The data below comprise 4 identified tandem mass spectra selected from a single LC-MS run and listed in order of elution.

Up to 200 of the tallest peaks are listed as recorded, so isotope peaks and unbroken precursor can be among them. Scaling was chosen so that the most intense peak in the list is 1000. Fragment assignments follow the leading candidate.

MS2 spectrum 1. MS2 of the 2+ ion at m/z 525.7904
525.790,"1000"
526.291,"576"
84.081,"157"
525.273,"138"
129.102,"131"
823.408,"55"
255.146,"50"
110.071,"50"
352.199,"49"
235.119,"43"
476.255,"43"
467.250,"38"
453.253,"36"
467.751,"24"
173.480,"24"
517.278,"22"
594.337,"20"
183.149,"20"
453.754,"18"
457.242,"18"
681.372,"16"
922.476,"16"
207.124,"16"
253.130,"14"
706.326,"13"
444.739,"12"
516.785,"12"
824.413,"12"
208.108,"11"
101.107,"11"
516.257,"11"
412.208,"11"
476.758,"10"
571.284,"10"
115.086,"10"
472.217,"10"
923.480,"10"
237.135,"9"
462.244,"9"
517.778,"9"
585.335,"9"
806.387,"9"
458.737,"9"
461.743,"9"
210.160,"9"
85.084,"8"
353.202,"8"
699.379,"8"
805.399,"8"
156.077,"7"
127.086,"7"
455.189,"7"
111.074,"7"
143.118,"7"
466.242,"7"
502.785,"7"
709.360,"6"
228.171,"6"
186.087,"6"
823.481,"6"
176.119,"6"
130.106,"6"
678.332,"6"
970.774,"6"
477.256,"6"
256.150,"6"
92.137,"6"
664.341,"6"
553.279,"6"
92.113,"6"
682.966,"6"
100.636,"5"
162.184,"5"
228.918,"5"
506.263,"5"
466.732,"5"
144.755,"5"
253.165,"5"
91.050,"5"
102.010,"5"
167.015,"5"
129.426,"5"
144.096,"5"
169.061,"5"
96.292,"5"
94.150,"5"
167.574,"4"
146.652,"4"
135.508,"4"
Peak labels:
* 255.146 = y2 +HV
* 352.199 = y3 +P
* 466.242 = y4 +N
* 594.337 = y5 +K
* 709.360 = y6 +D
* 823.408 = y7 +N
* 412.208 = y7^2
* 922.476 = y8 +V
* 461.743 = y8^2
* 228.171 = b2 +KV
* 457.242 = b4 +ND
* 585.335 = b5 +K
* 699.379 = b6 +N
* 467.250 = b8^2 +PH
* 237.135 = y2-H2O
* 805.399 = y7-H2O
* 806.387 = y7-NH3
* 210.160 = b2-H2O
* 681.372 = b6-H2O
* 458.737 = b8-NH3^2
* 101.107 = a1
* 516.785 = p-H2O^2
* 517.278 = p-NH3^2
* 525.790 = p^2
* 472.217 = internal-NDKN
* 477.256 = internal-KNPH
* 84.081 = imm(K-NH3)
* 110.071 = imm(H)
* 85.084 = imm(K-NH3) 13C
* 111.074 = imm(H) 13C
* 256.150 = y2 13C
* 353.202 = y3 13C
* 462.244 = y8^2 13C
* 467.751 = b8^2 13C
* 517.778 = p-NH3^2 13C
* 526.291 = p^2 13C
* 824.413 = y7 13C
* 923.480 = y8 13C
Leading candidate: KVNDKNPHV
Assignment confidence: confident
Calculated monoisotopic mass: 1049.5618 Da | Explained intensity: 75% | Backbone bonds with an ion: 8 of 8 | From protein: Hepatocyte growth factor-regulated tyrosine kinase substrate (HGS, O14964) | Measured neutral mass: 1049.566 Da

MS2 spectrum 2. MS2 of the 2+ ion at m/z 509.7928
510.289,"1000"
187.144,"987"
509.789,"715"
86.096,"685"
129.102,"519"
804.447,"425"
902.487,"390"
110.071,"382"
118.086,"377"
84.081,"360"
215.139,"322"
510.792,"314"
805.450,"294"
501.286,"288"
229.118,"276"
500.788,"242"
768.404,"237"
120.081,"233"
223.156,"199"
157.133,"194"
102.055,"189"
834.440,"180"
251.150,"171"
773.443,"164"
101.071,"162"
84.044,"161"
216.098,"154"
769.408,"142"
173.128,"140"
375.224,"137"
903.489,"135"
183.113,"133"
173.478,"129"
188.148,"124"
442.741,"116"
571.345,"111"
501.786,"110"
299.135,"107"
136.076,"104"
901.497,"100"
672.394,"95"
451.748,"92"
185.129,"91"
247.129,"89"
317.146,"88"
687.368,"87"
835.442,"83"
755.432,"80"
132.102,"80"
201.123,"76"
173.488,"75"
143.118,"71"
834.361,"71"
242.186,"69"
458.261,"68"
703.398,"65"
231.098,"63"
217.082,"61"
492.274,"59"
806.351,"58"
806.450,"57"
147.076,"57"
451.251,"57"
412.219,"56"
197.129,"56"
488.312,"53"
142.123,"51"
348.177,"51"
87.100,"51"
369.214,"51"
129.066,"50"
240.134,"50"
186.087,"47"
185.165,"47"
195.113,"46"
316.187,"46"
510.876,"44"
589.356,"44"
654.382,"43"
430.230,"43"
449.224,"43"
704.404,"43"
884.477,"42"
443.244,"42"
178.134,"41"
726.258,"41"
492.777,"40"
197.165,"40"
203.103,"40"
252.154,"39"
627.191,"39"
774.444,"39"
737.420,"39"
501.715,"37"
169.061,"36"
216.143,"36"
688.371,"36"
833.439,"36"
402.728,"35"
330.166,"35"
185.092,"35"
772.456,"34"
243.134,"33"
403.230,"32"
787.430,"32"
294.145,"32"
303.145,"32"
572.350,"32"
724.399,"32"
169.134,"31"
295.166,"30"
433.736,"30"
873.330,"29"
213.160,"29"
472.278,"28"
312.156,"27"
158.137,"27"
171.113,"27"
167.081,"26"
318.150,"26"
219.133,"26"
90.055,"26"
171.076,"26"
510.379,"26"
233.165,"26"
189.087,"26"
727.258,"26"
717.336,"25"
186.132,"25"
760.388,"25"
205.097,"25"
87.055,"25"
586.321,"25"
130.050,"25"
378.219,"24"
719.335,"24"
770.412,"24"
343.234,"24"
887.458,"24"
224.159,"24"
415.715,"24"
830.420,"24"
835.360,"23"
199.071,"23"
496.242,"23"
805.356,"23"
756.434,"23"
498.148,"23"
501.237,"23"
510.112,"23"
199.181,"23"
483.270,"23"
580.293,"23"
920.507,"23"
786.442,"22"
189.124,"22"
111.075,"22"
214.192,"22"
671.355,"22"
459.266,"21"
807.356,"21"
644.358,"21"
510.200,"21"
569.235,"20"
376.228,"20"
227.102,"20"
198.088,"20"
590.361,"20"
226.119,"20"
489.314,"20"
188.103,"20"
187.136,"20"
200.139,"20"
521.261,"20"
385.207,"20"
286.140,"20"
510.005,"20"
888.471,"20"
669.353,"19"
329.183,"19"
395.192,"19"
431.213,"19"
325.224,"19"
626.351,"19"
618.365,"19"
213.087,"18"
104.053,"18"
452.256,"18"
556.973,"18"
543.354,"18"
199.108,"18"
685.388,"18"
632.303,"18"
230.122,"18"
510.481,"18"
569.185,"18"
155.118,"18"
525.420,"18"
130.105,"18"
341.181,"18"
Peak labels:
* 118.086 = y1 +V
* 247.129 = y2 +E
* 375.224 = y3 +K
* 488.312 = y4 +L
* 589.356 = y5 +T
* 703.398 = y6 +N
* 804.447 = y7 +T
* 402.728 = y7^2
* 215.139 = b2 +TL
* 316.187 = b3 +T
* 430.230 = b4 +N
* 644.358 = b6 +TL
* 772.456 = b7 +K
* 901.497 = b8 +E
* 451.251 = b8^2
* 229.118 = y2-H2O
* 571.345 = y5-H2O
* 685.388 = y6-H2O
* 786.442 = y7-H2O
* 197.129 = b2-H2O
* 412.219 = b4-H2O
* 626.351 = b6-H2O
* 755.432 = b7-NH3
* 378.219 = b7-NH3^2
* 884.477 = b8-NH3
* 442.741 = b8-NH3^2
* 187.144 = a2
* 500.788 = p-H2O^2
* 509.789 = p^2
* 188.103 = internal-TN-CO
* 198.088 = internal-TN-H2O
* 214.192 = internal-LK-CO
* 216.098 = internal-TN
* 242.186 = internal-LK
* 299.135 = internal-TNT-H2O
* 317.146 = internal-TNT
* 325.224 = internal-TLK-H2O
* 329.183 = internal-LTN
* 343.234 = internal-TLK
* 472.278 = internal-TLKE
* 84.044 = imm(E-H2O)
* 84.081 = imm(K-NH3)
* 86.096 = imm(L/I)
* 87.055 = imm(N)
* 102.055 = imm(E)
* 87.100 = imm(L/I) 13C
* 188.148 = a2 13C
* 216.143 = b2 13C
* 230.122 = y2-H2O 13C
* 318.150 = internal-TNT 13C
* 376.228 = y3 13C
* 403.230 = y7^2 13C
* 443.244 = b8-NH3^2 13C
* 489.314 = y4 13C
* 501.286 = p-H2O^2 13C
* 501.786 = p-H2O^2 13C2
* 572.350 = y5-H2O 13C
* 590.361 = y5 13C
* 704.404 = y6 13C
* 756.434 = b7-NH3 13C
* 805.450 = y7 13C
* 806.450 = y7 13C2
Leading candidate: TLTNTLKEV
Assignment confidence: confident
Calculated monoisotopic mass: 1017.5706 Da | Explained intensity: 47% | Backbone bonds with an ion: 7 of 8 | From protein: Nesprin-1 (SYNE1, Q8NF91) | Measured neutral mass: 1017.571 Da

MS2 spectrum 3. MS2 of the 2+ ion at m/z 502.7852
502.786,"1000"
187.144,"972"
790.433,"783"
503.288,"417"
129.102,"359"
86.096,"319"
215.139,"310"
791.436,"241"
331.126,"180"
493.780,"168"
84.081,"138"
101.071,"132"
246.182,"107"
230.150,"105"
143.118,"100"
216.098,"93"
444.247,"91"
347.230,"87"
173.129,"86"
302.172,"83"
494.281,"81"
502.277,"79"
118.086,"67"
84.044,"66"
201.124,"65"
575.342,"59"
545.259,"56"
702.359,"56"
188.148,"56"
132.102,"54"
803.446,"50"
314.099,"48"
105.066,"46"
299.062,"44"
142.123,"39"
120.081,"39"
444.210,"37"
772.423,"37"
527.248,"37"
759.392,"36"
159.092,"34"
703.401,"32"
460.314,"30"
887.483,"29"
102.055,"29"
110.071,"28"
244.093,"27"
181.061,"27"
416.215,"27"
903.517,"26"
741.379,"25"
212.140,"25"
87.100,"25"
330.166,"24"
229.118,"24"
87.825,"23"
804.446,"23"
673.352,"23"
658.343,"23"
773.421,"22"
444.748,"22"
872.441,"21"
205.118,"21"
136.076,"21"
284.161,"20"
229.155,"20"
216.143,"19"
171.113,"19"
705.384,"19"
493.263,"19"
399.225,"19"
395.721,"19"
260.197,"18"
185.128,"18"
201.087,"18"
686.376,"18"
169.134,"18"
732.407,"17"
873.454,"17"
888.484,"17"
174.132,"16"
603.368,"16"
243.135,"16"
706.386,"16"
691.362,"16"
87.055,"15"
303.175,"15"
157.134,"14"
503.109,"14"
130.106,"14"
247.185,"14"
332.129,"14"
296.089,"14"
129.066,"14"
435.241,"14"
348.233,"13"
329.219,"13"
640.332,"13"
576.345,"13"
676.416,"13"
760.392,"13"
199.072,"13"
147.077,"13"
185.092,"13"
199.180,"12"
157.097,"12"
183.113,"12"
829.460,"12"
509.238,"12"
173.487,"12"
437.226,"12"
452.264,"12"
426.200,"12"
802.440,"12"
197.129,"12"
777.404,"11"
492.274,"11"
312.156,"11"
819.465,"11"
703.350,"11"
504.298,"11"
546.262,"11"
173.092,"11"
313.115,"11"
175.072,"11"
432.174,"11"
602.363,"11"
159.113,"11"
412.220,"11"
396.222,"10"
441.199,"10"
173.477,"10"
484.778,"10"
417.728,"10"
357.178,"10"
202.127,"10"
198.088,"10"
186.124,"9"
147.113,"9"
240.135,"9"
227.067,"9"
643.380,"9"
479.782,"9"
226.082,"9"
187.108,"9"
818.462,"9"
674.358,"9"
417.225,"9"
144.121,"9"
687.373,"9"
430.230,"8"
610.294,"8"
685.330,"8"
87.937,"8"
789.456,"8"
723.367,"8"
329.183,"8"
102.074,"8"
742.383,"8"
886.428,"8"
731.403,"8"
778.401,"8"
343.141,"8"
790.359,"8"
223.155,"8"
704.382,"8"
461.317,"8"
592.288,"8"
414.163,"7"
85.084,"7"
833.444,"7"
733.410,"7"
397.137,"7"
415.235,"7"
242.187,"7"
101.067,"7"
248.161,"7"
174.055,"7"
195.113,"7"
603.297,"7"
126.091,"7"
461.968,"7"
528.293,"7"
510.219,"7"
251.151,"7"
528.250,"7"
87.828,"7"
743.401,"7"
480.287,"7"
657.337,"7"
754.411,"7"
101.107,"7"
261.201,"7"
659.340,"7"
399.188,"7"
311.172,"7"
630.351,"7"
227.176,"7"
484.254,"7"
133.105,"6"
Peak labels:
* 118.086 = y1 +V
* 246.182 = y2 +K
* 347.230 = y3 +T
* 460.314 = y4 +I
* 575.342 = y5 +D
* 703.401 = y6 +Q
* 790.433 = y7 +S
* 395.721 = y7^2
* 903.517 = y8 +L
* 452.264 = y8^2
* 215.139 = b2 +TL
* 302.172 = b3 +S
* 430.230 = b4 +Q
* 545.259 = b5 +D
* 658.343 = b6 +I
* 759.392 = b7 +T
* 887.483 = b8 +K
* 444.247 = b8^2
* 229.155 = y2-NH3
* 329.219 = y3-H2O
* 686.376 = y6-NH3
* 772.423 = y7-H2O
* 197.129 = b2-H2O
* 284.161 = b3-H2O
* 412.220 = b4-H2O
* 527.248 = b5-H2O
* 640.332 = b6-H2O
* 741.379 = b7-H2O
* 435.241 = b8-H2O^2
* 187.144 = a2
* 630.351 = a6
* 493.780 = p-H2O^2
* 502.786 = p^2
* 173.129 = internal-LS-CO
* 183.113 = internal-LS-H2O
* 198.088 = internal-SQ-H2O
* 201.124 = internal-LS
* 212.140 = internal-TK-H2O
* 216.098 = internal-SQ
* 229.118 = internal-DI
* 230.150 = internal-TK
* 244.093 = internal-QD
* 311.172 = internal-LSQ-H2O
* 312.156 = internal-DIT-H2O
* 313.115 = internal-SQD-H2O
* 329.183 = internal-LSQ
* 330.166 = internal-DIT
* 331.126 = internal-SQD
* 357.178 = internal-QDI
* 444.210 = internal-LSQD
* 84.044 = imm(Q-NH3)
* 84.081 = imm(K-NH3)
* 86.096 = imm(L/I)
* 101.071 = imm(Q)
* 101.107 = imm(K)
* 85.084 = imm(K-NH3) 13C
* 87.100 = imm(L/I) 13C
* 102.074 = imm(Q) 13C
* 188.148 = a2 13C
* 202.127 = internal-LS 13C
* 216.143 = b2 13C
* 247.185 = y2 13C
* 303.175 = b3 13C
* 332.129 = internal-SQD 13C
* 348.233 = y3 13C
* 396.222 = y7^2 13C
* 444.748 = b8^2 13C
* 461.317 = y4 13C
* 494.281 = p-H2O^2 13C
* 503.288 = p^2 13C
* 528.250 = b5-H2O 13C
* 546.262 = b5 13C
* 576.345 = y5 13C
* 659.340 = b6 13C
* 687.373 = y6-NH3 13C
* 742.383 = b7-H2O 13C
* 760.392 = b7 13C
* 773.421 = y7-H2O 13C
* 791.436 = y7 13C
* 888.484 = b8 13C
Leading candidate: TLSQDITKV
Assignment confidence: confident
Calculated monoisotopic mass: 1003.5550 Da | Explained intensity: 75% | Backbone bonds with an ion: 8 of 8 | From protein: Inhibitor of nuclear factor kappa-B kinase-interacting protein (IKBIP, Q70UQ0) | Measured neutral mass: 1003.556 Da

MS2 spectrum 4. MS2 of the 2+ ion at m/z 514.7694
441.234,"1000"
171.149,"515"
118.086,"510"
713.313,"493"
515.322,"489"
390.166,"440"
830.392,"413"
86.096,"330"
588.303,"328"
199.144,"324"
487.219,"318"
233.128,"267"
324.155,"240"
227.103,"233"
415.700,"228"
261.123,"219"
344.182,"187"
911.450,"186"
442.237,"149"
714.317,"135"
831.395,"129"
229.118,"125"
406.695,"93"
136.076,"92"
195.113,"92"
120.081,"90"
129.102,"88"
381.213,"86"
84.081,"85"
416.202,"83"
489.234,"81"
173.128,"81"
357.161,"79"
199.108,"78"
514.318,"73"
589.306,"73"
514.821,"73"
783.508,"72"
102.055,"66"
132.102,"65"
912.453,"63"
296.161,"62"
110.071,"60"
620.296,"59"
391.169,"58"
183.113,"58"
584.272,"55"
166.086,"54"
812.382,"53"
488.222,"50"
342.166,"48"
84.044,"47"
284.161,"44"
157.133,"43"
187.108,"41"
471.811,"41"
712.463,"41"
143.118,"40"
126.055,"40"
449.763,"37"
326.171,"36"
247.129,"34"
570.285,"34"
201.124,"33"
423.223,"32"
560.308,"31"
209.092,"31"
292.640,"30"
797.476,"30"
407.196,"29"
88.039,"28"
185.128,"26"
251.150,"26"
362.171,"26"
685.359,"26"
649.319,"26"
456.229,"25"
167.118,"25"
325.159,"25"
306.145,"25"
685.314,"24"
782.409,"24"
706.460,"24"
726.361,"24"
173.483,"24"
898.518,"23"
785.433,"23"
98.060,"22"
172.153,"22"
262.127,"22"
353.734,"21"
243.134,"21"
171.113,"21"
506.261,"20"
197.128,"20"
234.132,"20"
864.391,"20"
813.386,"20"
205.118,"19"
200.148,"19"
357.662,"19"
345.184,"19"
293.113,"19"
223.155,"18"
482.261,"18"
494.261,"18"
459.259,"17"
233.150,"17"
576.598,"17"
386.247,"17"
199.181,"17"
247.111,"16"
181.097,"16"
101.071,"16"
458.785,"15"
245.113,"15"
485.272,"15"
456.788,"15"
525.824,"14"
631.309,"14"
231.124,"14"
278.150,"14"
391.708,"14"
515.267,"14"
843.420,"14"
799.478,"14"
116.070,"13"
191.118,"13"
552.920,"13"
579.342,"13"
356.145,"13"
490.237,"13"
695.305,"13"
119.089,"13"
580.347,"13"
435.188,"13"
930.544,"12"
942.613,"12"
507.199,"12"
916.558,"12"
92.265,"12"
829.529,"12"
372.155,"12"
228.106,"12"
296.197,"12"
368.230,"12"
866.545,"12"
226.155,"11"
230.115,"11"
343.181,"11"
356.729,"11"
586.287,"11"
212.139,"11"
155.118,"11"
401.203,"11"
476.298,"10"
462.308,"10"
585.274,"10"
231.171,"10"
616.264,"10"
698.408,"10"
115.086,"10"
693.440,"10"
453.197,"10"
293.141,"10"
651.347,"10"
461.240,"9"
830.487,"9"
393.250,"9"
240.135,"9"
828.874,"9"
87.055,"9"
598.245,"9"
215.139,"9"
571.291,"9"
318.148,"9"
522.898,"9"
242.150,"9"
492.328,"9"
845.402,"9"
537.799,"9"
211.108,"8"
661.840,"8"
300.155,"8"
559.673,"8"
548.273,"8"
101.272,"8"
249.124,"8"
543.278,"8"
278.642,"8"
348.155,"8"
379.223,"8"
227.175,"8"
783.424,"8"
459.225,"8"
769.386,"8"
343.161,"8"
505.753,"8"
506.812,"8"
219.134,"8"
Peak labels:
* 118.086 = y1 +V
* 247.129 = y2 +E
* 344.182 = y3 +P
* 441.234 = y4 +P
* 830.392 = y7 +PYE
* 199.144 = b2 +VV
* 296.197 = b3 +P
* 459.259 = b4 +Y
* 588.303 = b5 +E
* 685.359 = b6 +P
* 782.409 = b7 +P
* 911.450 = b8 +E
* 229.118 = y2-H2O
* 326.171 = y3-H2O
* 423.223 = y4-H2O
* 812.382 = y7-H2O
* 171.149 = a2
* 560.308 = a5
* 506.261 = p-NH3^2
* 167.118 = internal-PP-CO
* 195.113 = internal-PP
* 197.128 = internal-VP
* 199.108 = internal-EP-CO
* 209.092 = internal-EP-H2O
* 227.103 = internal-EP
* 233.128 = internal-PY-CO
* 261.123 = internal-PY
* 293.113 = internal-YE
* 306.145 = internal-EPP-H2O
* 324.155 = internal-EPP
* 372.155 = internal-PYE-H2O
* 390.166 = internal-PYE
* 453.197 = internal-EPPE
* 487.219 = internal-PYEP
* 489.234 = internal-VPYE
* 584.272 = internal-PYEPP
* 713.313 = internal-PYEPPE
* 84.044 = imm(E-H2O)
* 102.055 = imm(E)
* 136.076 = imm(Y)
* 119.089 = y1 13C
* 172.153 = a2 13C
* 200.148 = b2 13C
* 228.106 = internal-EP 13C
* 234.132 = internal-PY-CO 13C
* 262.127 = internal-PY 13C
* 325.159 = internal-EPP 13C
* 345.184 = y3 13C
* 391.169 = internal-PYE 13C
* 442.237 = y4 13C
* 488.222 = internal-PYEP 13C
* 490.237 = internal-VPYE 13C
* 585.274 = internal-PYEPP 13C
* 589.306 = b5 13C
* 714.317 = internal-PYEPPE 13C
* 813.386 = y7-H2O 13C
* 831.395 = y7 13C
* 912.453 = b8 13C
Leading candidate: VVPYEPPEV
Assignment confidence: confident
Calculated monoisotopic mass: 1027.5226 Da | Explained intensity: 64% | Backbone bonds with an ion: 7 of 8 | From protein: Cellular tumor antigen p53 (TP53, P04637) | Measured neutral mass: 1027.524 Da

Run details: Species sampled: Homo sapiens. The sample: run type: fraction series; strain: SK-N-MC expressing HLA-A*02:01; material: cells; health: Ewing sarcoma; treatment: interferon gamma; dose: 100 IU/mL; time: 24 h; extract: HLA class I peptides (bb7.2 immunoprecipitation); fraction: 7. The experiment did not involve protease digestion of the sample. The mass spectrometer used was Orbitrap Fusion, with HCD as the fragmentation method.